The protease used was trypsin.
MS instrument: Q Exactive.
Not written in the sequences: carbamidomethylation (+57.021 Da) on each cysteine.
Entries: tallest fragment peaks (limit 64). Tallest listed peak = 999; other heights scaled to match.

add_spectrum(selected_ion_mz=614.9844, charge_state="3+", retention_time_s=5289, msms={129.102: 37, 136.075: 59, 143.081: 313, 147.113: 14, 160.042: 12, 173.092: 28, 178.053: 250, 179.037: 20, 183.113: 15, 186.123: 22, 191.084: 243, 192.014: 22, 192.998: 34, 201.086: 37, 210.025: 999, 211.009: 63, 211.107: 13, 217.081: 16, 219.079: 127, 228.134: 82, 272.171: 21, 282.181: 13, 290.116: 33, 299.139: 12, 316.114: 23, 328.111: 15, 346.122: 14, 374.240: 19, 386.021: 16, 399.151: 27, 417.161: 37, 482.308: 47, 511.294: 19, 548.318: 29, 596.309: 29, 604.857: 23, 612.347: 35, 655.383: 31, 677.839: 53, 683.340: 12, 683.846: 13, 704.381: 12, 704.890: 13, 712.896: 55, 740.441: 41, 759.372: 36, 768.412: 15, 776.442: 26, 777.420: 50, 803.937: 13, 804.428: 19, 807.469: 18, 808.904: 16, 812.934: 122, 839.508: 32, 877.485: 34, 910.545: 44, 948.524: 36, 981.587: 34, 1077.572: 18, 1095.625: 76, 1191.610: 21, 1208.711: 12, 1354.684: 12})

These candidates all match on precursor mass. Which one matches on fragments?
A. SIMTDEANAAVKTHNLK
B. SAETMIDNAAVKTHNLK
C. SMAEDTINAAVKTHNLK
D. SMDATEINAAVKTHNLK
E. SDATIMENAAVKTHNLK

C

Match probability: 99%
Ion assignments:
y1-H2O: 129.102
y1: 147.113
a2: 191.084
b2: 219.079
b3: 290.116
internal-AED: 316.114
internal-EDT-H2O: 328.111
internal-EDT: 346.122
y3: 374.240
internal-AEDT: 417.161
y4: 511.294
y10²⁺: 548.318
y11²⁺: 604.857
y5: 612.347
y12²⁺: 655.383
y13-NH3²⁺: 704.381
y13²⁺: 712.896
y6: 740.441
y14-H2O²⁺: 768.412
y14²⁺: 777.420
y15-H2O²⁺: 803.937
y15-NH3²⁺: 804.428
y15²⁺: 812.934
y7: 839.508
y8: 910.545
y9: 981.587
y10: 1095.625
y11: 1208.711